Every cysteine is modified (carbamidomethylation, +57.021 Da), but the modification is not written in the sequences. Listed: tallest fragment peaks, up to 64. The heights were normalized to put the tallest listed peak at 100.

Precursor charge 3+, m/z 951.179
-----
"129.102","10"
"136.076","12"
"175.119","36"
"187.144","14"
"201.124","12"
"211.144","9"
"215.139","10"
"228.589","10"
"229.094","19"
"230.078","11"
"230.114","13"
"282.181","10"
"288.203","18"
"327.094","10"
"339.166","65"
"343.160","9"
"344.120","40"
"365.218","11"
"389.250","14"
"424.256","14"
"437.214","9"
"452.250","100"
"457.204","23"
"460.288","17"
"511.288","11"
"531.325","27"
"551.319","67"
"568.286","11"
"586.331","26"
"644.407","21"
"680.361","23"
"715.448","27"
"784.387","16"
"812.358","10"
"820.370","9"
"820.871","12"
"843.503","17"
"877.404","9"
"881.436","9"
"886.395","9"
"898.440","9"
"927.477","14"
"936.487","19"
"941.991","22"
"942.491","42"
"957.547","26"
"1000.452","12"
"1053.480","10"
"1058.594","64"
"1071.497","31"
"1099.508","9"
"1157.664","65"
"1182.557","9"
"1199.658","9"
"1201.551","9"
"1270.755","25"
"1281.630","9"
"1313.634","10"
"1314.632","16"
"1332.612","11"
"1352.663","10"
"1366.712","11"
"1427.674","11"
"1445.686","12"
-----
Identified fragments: {"175.119": "y1 +R", "288.203": "y2 +L", "389.250": "y3 +T", "460.288": "y4 +A", "531.325": "y5 +A", "644.407": "y6 +L", "715.448": "y7 +A", "843.503": "y8 +Q", "957.547": "y9 +N", "1058.594": "y10 +T", "1157.664": "y11 +V", "1270.755": "y12 +I", "784.387": "b8", "1000.452": "b10 +SE", "1071.497": "b11 +A", "1281.630": "b13 +PL", "1352.663": "b14 +A", "437.214": "b5-H2O", "1053.480": "b11-H2O", "282.181": "internal-APL", "511.288": "internal-PLATQ"}
Candidate sequences:
1) GPNSVSEISEAPLATQIVTNQALAATLR 0.99
Modified residues: none | Explained intensity: 37% | Cleavages seen: 17 of 27 | Species: Homo sapiens | Precursor neutral mass: 2850.515 Da | Order taken from the database: G1-I8, S9-E10, P12-L13, T15-Q16

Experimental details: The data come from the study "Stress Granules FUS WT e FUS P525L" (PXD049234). Sample source (organism): Homo sapiens. The sample: material: stress granule immunoprecipitate; genotype: FUS P525L; treatment: anti-GFP pull-down (GFP-G3BP1); stress: sodium arsenite 0.5 mM. The proteins underwent trypsin digestion. Measured on Orbitrap Exploris 480 (HCD).